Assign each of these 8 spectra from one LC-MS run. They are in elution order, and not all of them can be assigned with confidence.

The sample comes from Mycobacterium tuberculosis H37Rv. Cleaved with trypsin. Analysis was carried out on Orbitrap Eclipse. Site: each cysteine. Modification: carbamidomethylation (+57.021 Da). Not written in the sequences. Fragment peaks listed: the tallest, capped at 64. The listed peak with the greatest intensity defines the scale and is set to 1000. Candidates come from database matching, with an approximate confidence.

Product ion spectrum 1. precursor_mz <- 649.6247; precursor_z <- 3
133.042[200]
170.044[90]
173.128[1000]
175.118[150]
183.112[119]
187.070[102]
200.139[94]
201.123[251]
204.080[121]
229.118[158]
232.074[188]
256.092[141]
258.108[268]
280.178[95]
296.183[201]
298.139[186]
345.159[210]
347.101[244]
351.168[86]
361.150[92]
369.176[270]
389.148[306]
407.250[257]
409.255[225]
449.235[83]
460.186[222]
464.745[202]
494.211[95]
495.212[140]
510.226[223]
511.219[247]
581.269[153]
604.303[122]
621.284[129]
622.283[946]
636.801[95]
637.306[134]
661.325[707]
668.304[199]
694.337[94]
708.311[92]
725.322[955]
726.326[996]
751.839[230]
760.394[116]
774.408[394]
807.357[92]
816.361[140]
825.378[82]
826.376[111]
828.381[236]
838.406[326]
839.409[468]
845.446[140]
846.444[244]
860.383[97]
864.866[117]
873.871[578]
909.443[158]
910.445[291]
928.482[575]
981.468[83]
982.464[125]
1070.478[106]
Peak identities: 173.13 (a2+), 183.11 (b2-H2O+), 201.12 (b2+), 298.14 (b3-H2O+), 449.24 (y5+), 636.80 (y14++), 637.31 (y14++ isotope), 694.34 (y8+), 825.38 (y9+), 826.38 (y9+ isotope), 864.87 (y19-NH3++), 981.47 (y11+), 982.46 (y11+ isotope)
Shortlist:
  SLDEGGDGPHGVMSGTTGSGK at M+1 - 90%
Calculated mass: 1944.8483 Da
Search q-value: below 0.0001
Protein's organism: Mycobacterium tuberculosis
Neutral mass: 1945.852 Da (M+1 peak)

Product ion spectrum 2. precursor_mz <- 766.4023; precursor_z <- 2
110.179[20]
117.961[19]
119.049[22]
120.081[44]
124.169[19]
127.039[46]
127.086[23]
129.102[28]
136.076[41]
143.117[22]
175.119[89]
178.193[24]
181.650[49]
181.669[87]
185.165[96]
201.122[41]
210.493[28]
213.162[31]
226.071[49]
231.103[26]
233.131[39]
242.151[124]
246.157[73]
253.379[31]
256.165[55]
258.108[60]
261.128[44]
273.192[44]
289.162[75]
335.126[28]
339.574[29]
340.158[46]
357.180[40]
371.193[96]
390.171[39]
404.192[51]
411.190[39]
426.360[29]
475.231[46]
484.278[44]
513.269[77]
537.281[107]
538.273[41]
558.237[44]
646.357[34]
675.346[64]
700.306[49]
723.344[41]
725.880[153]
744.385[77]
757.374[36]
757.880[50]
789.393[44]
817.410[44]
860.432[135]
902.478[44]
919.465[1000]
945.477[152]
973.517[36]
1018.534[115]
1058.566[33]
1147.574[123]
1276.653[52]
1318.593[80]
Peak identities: 136.08 (imm. Y), 175.12 (y1+), 256.17 (b3+), 357.18 (internal QEV), 371.19 (internal LQE), 513.27 (b5+), 537.28 (y4+), 723.34 (y6+), 919.47 (y8+), 1018.53 (y9+), 1147.57 (y10+)
Shortlist:
  AALQEVPVADYAQR at M+1 - 99%
Calculated mass: 1529.7838 Da
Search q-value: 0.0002
Protein's organism: Mycobacterium tuberculosis
Neutral mass: 1530.790 Da (M+1 peak)

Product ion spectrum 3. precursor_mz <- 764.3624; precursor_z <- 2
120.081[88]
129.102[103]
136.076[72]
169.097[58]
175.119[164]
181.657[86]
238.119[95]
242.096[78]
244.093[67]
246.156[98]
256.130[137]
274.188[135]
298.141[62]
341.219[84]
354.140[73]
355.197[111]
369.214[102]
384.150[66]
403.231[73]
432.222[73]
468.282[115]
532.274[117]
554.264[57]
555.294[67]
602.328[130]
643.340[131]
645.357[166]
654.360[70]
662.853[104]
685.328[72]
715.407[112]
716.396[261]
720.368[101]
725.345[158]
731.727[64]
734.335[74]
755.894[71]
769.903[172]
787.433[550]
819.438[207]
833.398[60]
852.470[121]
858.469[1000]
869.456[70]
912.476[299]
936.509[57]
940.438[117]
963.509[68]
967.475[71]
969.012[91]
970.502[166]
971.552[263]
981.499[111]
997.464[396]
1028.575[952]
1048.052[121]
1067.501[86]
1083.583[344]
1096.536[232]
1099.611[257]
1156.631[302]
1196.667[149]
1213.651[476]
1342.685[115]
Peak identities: 120.08 (imm. F), 175.12 (y1+), 238.12 (b3-H2O+), 256.13 (b3+), 403.23 (y3+), 734.34 (y6+), 833.40 (y7+), 1067.50 (y9+)
Shortlist:
  SAPGFSFVSEDLDR at M+1 - 80%
Neutral mass: 1526.710 Da (M+1 peak)

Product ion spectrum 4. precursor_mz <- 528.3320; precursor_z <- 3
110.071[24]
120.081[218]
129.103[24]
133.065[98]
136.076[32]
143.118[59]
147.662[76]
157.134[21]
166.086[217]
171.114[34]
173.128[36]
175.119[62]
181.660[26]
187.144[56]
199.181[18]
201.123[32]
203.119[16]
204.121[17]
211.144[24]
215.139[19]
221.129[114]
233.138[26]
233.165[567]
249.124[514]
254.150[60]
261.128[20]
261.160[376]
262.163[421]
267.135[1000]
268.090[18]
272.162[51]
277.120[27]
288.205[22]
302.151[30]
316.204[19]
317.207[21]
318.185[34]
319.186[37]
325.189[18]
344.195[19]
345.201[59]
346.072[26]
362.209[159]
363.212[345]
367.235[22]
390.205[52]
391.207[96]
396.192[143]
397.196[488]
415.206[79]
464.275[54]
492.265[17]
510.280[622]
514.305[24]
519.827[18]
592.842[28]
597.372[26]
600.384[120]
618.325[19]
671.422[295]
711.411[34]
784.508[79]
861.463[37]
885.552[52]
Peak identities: 175.12 (y1+), 215.14 (a2+), 288.21 (y2+), 519.83 (y10-NH3++), 600.38 (y5+), 671.42 (y6+), 784.51 (y7+), 885.55 (y8+)
Shortlist:
  IERKGLTIAALQLR at M+1 - 80%
Neutral mass: 1581.974 Da (M+1 peak)

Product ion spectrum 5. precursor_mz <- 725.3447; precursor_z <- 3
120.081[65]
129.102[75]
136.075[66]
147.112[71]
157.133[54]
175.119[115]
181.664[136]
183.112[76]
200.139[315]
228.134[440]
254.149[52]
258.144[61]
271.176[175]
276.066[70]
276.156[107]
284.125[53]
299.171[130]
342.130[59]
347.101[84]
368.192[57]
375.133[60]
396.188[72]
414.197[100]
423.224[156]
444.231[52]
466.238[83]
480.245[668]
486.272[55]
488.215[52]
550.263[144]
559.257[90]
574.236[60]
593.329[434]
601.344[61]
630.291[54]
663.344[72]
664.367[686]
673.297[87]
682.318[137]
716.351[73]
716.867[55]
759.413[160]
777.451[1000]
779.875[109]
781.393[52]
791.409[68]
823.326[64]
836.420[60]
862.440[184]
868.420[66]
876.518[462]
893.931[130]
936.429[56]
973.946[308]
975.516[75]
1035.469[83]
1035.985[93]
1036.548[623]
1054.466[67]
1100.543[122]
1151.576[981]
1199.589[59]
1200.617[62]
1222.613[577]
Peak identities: none made
Shortlist: unassigned
Neutral mass: 2173.012 Da

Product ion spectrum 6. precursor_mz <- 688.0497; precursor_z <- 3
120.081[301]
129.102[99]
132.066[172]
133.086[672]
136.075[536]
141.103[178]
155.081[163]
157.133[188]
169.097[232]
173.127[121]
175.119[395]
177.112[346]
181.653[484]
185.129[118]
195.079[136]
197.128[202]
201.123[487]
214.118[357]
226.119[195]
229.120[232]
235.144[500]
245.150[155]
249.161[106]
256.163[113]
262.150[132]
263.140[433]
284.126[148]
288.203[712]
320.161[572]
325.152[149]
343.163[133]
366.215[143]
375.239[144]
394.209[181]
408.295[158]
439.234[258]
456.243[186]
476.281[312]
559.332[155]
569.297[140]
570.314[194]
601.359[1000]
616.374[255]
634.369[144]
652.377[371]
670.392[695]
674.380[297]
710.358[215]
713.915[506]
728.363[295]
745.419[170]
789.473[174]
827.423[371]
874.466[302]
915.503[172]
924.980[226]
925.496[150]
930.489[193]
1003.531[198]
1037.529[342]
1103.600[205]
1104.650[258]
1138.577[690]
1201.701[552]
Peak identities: 120.08 (imm. F), 136.08 (imm. Y), 175.12 (y1+), 226.12 (internal APG), 235.14 (a2+), 263.14 (b2+), 288.20 (y2+), 320.16 (b3+), 394.21 (internal PAPGA), 601.36 (y11++), 713.92 (y14++), 1104.65 (y10+), 1201.70 (y11+)
Shortlist:
  VYGFPAPGAPPLGALHLDLR at M+1 - 90%
Calculated mass: 2060.1207 Da
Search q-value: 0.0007
Protein's organism: Mycobacterium tuberculosis
Neutral mass: 2061.127 Da (M+1 peak)

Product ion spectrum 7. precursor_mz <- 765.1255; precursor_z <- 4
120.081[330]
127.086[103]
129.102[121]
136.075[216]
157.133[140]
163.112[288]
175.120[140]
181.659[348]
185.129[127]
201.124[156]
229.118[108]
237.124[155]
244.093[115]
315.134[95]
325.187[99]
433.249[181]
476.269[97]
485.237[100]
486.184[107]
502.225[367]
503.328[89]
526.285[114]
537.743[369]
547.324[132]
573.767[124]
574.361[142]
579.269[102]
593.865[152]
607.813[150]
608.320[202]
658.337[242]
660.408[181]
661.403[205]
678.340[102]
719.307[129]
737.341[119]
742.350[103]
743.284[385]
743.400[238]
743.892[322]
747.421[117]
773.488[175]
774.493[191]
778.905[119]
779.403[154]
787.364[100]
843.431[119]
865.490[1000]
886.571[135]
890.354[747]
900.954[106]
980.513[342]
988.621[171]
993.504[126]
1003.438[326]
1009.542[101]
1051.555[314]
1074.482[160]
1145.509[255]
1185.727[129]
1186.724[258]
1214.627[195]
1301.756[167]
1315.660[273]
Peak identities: 120.08 (imm. F), 129.10 (y1-H2O+), 136.08 (imm. Y), 157.13 (internal LA-CO), 185.13 (internal LA), 201.12 (y2-NH3+), 229.12 (internal LD), 244.09 (internal DQ), 433.25 (y9++), 486.18 (b5+), 503.33 (y5+), 526.29 (y11++), 574.36 (y6+), 607.81 (y12++), 608.32 (y12++ isotope), 658.34 (y13++), 743.28 (b8+), 743.40 (y15++), 778.91 (y16++), 779.40 (y16++ isotope), 865.49 (y9+), 890.35 (b9+), 980.51 (y10+), 1003.44 (b10+), 1051.56 (y11+), 1074.48 (b11+), 1145.51 (b12+), 1214.63 (y12+), 1315.66 (y13+)
Shortlist:
  DPTGDDAAFLAALDQAGITYADPGHAITAAK - 95%
Calculated mass: 3056.4727 Da
Mass error: +0.1 ppm
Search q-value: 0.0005
Protein's organism: Mycobacterium tuberculosis
Neutral mass: 3056.473 Da

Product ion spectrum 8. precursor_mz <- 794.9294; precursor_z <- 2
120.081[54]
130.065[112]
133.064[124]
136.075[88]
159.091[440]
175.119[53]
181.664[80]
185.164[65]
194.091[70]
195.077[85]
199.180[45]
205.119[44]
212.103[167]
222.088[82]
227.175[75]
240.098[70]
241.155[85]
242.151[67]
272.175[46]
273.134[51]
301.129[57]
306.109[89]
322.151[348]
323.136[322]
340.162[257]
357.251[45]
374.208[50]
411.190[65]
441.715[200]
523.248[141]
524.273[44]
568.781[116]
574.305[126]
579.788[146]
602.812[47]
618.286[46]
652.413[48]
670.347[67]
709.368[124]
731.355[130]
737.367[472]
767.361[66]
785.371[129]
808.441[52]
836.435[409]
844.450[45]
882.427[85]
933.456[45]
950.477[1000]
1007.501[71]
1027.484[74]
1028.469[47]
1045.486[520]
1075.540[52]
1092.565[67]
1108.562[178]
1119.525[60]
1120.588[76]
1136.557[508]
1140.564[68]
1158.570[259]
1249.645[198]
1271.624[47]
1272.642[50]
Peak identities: 136.08 (imm. Y), 205.12 (y2+), 240.10 (b2-H2O+), 411.19 (b4-NH3+), 524.27 (b5-NH3+), 670.35 (b6+), 767.36 (b7-H2O+), 785.37 (b7+), 882.43 (b8+), 1027.48 (b9-H2O+), 1028.47 (b9-NH3+), 1045.49 (b9+), 1140.56 (b10-H2O+), 1158.57 (b10+)
Shortlist:
  QEAVLEDPYILLVS - 90%
Calculated mass: 1587.8396 Da
Mass error: +2.9 ppm
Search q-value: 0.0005
Protein's organism: Mycobacterium tuberculosis
Neutral mass: 1587.844 Da